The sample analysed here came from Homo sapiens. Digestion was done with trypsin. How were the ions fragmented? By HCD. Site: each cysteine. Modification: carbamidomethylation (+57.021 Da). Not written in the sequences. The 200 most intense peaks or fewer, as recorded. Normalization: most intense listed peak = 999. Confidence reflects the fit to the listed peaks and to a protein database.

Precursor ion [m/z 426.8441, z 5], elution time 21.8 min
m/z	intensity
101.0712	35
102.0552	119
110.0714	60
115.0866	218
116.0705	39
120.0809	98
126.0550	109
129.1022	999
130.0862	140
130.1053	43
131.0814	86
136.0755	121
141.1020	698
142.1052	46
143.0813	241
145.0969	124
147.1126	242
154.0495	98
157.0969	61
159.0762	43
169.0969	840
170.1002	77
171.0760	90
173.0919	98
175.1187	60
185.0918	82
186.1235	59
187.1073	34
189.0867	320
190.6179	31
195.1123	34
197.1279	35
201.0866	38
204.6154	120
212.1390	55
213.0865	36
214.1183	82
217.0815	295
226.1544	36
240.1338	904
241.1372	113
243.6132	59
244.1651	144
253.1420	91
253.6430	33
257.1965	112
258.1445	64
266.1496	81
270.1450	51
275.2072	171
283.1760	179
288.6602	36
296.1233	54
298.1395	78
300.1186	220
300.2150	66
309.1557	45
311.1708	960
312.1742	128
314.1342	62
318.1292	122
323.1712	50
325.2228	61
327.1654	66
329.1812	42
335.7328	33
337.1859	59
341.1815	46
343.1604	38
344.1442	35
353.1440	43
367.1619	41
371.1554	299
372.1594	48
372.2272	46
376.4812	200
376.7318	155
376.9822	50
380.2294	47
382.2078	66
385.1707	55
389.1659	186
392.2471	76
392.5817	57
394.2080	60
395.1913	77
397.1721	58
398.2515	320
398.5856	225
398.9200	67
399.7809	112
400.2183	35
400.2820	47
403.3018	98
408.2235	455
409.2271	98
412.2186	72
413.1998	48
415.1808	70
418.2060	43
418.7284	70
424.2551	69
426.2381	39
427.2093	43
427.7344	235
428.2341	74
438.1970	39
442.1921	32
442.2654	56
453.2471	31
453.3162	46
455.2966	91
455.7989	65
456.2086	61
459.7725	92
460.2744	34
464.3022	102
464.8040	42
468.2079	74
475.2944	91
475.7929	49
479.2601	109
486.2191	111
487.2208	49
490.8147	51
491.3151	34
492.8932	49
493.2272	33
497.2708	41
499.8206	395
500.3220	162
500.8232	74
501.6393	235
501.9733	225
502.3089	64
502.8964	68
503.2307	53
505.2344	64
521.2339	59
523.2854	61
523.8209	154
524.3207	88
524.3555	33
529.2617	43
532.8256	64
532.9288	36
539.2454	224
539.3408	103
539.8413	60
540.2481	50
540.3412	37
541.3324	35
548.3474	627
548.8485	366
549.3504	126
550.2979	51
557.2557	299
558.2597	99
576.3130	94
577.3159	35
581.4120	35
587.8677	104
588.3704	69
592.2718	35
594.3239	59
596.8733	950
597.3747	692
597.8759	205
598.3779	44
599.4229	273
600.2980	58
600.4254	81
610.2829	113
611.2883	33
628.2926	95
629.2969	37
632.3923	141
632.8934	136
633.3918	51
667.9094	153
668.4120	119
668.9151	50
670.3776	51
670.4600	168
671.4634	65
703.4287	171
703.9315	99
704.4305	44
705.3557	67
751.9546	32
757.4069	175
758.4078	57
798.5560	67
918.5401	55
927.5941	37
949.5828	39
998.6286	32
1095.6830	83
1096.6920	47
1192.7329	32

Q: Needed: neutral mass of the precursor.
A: Multiplying (m/z − 1.00728) by 5 gives a neutral mass of 2129.184 Da.

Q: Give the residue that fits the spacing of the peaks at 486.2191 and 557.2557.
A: Delta = 71.0366; match: alanine (A) (residue mass 71.0371).

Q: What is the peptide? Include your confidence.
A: SETAPAAPAAAPPAEKAPVKKK (0.99)

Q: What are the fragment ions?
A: y1 at 147.1126, y2 at 275.2072, y3 at 403.3018, y5 at 599.4229, y5++ at 300.2150, y6 at 670.4600, y6++ at 335.7328, y7 at 798.5560, y7++ at 399.7809, y8 at 927.5941, y8++ at 464.3022, y9 at 998.6286, y9++ at 499.8206, y10 at 1095.6830, y10++ at 548.3474, y11 at 1192.7329, y11++ at 596.8733, y11+++ at 398.2515, y12++ at 632.3923, y13++ at 667.9094, y14++ at 703.4287, y15++ at 751.9546, y15+++ at 501.6393, b2 at 217.0815, b3 at 318.1292, b4 at 389.1659, b5 at 486.2191, b6 at 557.2557, b7 at 628.2926, y1-H2O at 129.1022, y1-NH3 at 130.0862, y2-H2O at 257.1965, y8-H2O++ at 455.2966, y9-H2O++ at 490.8147, y10-H2O++ at 539.3408, y11-H2O++ at 587.8677, b3-H2O at 300.1186, b4-H2O at 371.1554, b5-H2O at 468.2079, b6-H2O at 539.2454, b7-H2O at 610.2829, a2 at 189.0867, a6 at 529.2617, a7 at 600.2980, int AA-CO at 115.0866, int AP-CO at 141.1020, int AA at 143.0813, int TA-CO at 145.0969, int AP at 169.0969, int TA at 173.0919, int PP at 195.1123, int PV at 197.1279, int AE at 201.0866, int AAA at 214.1183, int APA at 240.1338, int EK at 258.1445, int APP at 266.1496, int TAP at 270.1450, int PAE at 298.1395, int APAA at 311.1708, int PVK at 325.2228, int AEK at 329.1812, int PAAP at 337.1859, int TAPA at 341.1815, int PPAE at 395.1913, int AEKA at 400.2183, int PAAPA at 408.2235, int PVKK at 453.3162, int PAAPAA at 479.2601, int PAEKA at 497.2708, int PPAEK at 523.2854, int PPAEKA at 594.3239, imm(E) at 102.0552, y1-H2O isotope at 130.1053, int AP-CO isotope at 142.1052, int AP isotope at 170.1002, int APA isotope at 241.1372, int APAA isotope at 312.1742, b4-H2O isotope at 372.1594, y11+++ isotope at 398.5856, y11+++ 2nd isotope at 398.9200, y7++ isotope at 400.2820, int PAAPA isotope at 409.2271, y8-H2O++ isotope at 455.7989, y8++ isotope at 464.8040, b5 isotope at 487.2208, y9-H2O++ isotope at 491.3151, y9++ isotope at 500.3220, y9++ 2nd isotope at 500.8232, y15+++ isotope at 501.9733, y15+++ 2nd isotope at 502.3089, y10-H2O++ isotope at 539.8413, b6-H2O isotope at 540.2481, y10-H2O++ 2nd isotope at 540.3412, y10++ isotope at 548.8485, y10++ 2nd isotope at 549.3504, b6 isotope at 558.2597, y11-H2O++ isotope at 588.3704, y11++ isotope at 597.3747, y11++ 2nd isotope at 597.8759, y11++ 3rd isotope at 598.3779, y5 isotope at 600.4254, b7-H2O isotope at 611.2883, b7 isotope at 629.2969, y12++ isotope at 632.8934, y12++ 2nd isotope at 633.3918, y13++ isotope at 668.4120, y13++ 2nd isotope at 668.9151, y6 isotope at 671.4634, y14++ isotope at 703.9315, y14++ 2nd isotope at 704.4305, y10 isotope at 1096.6920

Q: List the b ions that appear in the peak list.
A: b2, b3, b4, b5, b6 and b7.

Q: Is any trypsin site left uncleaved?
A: Yes, 3: after K16, K20 and K21.